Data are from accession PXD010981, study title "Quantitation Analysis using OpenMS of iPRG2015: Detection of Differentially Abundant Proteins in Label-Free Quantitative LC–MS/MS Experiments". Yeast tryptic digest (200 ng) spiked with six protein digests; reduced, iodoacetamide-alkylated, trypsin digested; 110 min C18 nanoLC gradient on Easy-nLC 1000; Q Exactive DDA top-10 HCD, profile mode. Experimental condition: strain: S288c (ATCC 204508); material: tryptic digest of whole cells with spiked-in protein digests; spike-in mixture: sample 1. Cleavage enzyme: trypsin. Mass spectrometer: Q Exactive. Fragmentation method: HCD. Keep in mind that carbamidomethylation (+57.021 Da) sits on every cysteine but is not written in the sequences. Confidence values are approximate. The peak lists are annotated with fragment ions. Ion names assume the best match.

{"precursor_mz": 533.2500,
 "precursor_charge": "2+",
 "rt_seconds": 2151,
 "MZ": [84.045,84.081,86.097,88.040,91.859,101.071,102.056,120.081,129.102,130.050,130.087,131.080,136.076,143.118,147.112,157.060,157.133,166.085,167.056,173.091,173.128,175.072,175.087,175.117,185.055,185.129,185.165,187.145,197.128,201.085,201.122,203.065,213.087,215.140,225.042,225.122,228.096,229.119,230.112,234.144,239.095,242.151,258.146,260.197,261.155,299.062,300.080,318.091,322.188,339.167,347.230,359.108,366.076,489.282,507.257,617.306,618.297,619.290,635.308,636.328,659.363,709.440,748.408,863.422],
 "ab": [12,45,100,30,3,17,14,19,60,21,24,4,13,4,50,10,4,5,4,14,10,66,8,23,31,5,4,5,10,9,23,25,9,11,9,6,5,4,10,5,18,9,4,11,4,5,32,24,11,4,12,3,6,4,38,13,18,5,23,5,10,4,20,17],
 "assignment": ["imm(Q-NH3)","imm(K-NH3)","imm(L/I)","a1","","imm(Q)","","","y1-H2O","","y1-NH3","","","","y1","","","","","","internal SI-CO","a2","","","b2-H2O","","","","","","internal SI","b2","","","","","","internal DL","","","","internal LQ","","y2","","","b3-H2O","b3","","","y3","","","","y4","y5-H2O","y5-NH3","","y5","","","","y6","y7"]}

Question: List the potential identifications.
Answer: {"DSDLQCSIK": "fairly high, 90%"}

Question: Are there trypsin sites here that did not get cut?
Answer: No site was missed.

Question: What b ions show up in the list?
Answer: b2 and b3.

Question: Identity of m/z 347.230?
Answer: m/z 347.230 is labelled y3, which refers to the last 3 residues (SIK), charge 1+.

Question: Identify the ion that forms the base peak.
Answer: mz=86.097; ion=imm(L/I); description=the immonium ion of leucine or isoleucine